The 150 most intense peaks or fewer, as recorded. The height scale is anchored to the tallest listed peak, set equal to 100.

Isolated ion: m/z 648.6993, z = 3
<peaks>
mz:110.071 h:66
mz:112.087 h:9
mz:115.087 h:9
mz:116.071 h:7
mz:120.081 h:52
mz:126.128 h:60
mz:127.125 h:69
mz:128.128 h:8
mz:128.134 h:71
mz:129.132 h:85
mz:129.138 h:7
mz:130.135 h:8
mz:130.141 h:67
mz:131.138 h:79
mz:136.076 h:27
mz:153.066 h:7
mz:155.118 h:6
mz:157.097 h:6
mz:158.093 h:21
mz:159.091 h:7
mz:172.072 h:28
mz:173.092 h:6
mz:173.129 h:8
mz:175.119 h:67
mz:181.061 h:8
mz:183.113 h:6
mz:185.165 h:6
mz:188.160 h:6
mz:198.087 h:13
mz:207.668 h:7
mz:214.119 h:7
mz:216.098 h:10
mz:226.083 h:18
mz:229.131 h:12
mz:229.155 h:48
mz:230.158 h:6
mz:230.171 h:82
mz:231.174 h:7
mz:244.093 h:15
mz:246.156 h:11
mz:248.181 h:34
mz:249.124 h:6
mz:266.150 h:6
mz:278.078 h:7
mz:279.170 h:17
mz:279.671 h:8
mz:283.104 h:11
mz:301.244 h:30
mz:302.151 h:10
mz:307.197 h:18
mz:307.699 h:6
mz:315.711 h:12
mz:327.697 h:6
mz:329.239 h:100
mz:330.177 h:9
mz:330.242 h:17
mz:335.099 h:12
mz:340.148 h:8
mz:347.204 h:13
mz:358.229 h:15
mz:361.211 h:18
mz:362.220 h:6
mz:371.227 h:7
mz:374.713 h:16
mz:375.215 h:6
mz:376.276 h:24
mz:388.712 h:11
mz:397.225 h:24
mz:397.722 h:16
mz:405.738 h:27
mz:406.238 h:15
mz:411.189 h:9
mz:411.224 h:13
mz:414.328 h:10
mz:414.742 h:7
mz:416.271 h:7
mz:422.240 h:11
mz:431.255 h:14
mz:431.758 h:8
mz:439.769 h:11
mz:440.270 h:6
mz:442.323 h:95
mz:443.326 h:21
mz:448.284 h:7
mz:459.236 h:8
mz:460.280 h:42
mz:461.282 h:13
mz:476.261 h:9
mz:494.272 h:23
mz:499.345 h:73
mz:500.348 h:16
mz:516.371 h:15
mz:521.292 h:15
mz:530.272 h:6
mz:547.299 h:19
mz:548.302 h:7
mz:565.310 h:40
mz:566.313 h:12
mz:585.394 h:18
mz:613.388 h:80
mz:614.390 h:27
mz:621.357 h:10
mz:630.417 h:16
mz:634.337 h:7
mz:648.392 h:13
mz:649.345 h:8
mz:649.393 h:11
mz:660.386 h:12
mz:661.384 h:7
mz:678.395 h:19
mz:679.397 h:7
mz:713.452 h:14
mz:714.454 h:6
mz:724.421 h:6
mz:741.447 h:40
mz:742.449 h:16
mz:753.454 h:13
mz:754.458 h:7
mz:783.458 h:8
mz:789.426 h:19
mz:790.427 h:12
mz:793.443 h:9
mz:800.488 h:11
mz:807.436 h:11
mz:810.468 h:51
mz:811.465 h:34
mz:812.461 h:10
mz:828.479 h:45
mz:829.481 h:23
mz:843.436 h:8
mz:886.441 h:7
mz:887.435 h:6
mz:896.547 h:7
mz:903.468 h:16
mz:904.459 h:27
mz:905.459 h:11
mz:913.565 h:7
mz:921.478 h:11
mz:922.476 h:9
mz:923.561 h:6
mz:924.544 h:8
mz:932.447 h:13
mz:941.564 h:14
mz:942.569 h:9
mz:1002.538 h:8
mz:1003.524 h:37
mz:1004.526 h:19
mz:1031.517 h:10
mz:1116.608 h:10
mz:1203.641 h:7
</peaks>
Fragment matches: 112.087 [immonium R-NH3], 120.081 [immonium F], 126.128 [reporter ion], 127.125 [reporter ion], 128.128 [reporter ion], 128.134 [reporter ion], 129.132 [reporter ion], 129.138 [reporter ion], 130.135 [reporter ion], 130.141 [reporter ion], 131.138 [reporter ion], 158.093 [y1-NH3], 172.072 [int GN], 173.092 [int TA], 175.119 [y1], 198.087 [int QS-H2O], 216.098 [int QS], 229.131 [y2-NH3], 230.171 [cleaved tag], 231.174 [cleaved tag isotope], 246.156 [y2], 249.124 [int FT], 301.244 [a1], 329.239 [b1], 330.177 [y3-NH3], 330.242 [b1 isotope], 340.148 [int N(-nh3)EL], 347.204 [y3], 411.189 [int N(-nh3)ELA], 414.328 [a2], 442.323 [b2], 443.326 [b2 isotope], 476.261 [y4-H2O], 494.272 [y4], 499.345 [b3], 500.348 [b3 isotope], 547.299 [y5-H2O], 548.302 [y5-H2O isotope], 565.310 [y5], 566.313 [y5 isotope], 585.394 [a4], 613.388 [b4], 614.390 [b4 isotope], 660.386 [y6-H2O], 661.384 [y6-H2O isotope], 678.395 [y6], 679.397 [y6 isotope], 713.452 [a5], 714.454 [a5 isotope], 724.421 [b5-NH3], 741.447 [b5], 742.449 [b5 isotope], 789.426 [y7-H2O], 790.427 [y7-H2O isotope], 800.488 [a6], 807.436 [y7], 810.468 [b6-H2O], 811.465 [b6-H2O isotope], 812.461 [b6-H2O 2nd isotope], 828.479 [b6], 829.481 [b6 isotope], 886.441 [y8-H2O], 904.459 [y8], 905.459 [y8 isotope], 913.565 [a7], 923.561 [b7-H2O], 924.544 [b7-NH3], 941.564 [b7], 942.569 [b7 isotope], 1003.524 [y9], 1004.526 [y9 isotope], 1116.608 [y10], 1203.641 [y11]
Rank 1: (tmt)-VIGNQSLVN(-nh3)ELAFTAR (70%)
Measured neutral mass: 1943.076 Da

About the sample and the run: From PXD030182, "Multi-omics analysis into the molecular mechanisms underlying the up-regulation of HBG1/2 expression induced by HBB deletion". Sampled organism(s): Homo sapiens. Sample conditions: strain: HUDEP2; material: cells; mixed conditions: wild type and HBB knockout. Protease used: trypsin. Peptides were fragmented with HCD and the spectra were recorded on LTQ Orbitrap.